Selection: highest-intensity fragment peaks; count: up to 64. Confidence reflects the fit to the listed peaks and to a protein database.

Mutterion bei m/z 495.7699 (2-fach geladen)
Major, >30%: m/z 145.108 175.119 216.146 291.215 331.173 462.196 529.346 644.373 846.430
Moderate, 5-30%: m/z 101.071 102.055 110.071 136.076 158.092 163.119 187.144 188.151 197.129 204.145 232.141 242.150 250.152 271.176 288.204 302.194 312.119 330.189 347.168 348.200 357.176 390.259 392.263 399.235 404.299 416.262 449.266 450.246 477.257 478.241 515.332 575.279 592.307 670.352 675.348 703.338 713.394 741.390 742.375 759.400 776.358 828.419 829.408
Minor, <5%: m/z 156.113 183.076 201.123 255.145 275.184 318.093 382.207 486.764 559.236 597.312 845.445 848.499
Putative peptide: (+144.10)-SN(+0.98)DLQIR
Confidence in the match: 99%
Modifications: an iTRAQ 4-plex tag on the N-terminus and deamidation on N2
Intensity explained: 47%
Cleavages seen: 6 of 6
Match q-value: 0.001
Taxon: Mus musculus
Stretches of unproven order: none
Peak assignments: 175.119 (y1 +R); 288.204 (y2 +I); 416.262 (y3 +Q); 529.346 (y4 +L); 644.373 (y5 +D); 759.400 (y6 +N(+0.98)); 232.141 (b1 +(+144.10)-S); 347.168 (b2 +N(+0.98)); 462.196 (b3 +D); 575.279 (b4 +L); 703.338 (b5 +Q); 158.092 (y1-NH3); 271.176 (y2-NH3); 399.235 (y3-NH3); 741.390 (y6-H2O); 742.375 (y6-NH3); 204.145 (a1); 675.348 (a5); 486.764 (precursor-H2O^2); 242.150 (internal-LQ); 357.176 (internal-DLQ); 101.071 (immonium Q); 145.108 (tag ion)

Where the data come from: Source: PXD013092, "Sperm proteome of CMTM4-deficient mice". organism=Mus musculus. Protease: trypsin. Which instrument? Q Exactive.